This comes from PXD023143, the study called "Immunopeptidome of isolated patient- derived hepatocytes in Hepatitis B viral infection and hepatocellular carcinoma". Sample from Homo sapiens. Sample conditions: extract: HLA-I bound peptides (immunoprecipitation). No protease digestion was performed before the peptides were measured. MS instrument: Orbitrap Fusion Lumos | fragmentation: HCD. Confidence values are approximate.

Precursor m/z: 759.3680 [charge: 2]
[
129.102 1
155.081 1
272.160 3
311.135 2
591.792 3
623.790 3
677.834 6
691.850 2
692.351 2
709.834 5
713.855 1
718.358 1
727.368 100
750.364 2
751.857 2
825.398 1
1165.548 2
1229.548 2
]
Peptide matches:
- (-17.03)-QAGAAGSRM(+15.99)NFRPGV [0.60]
Explained peaks:
mz,ion
727.368,parent-CH4SO++
272.160,y3
623.790,b12++
311.135,b4
750.364,parent-H2O++
1229.548,b12-NH3
155.081,a2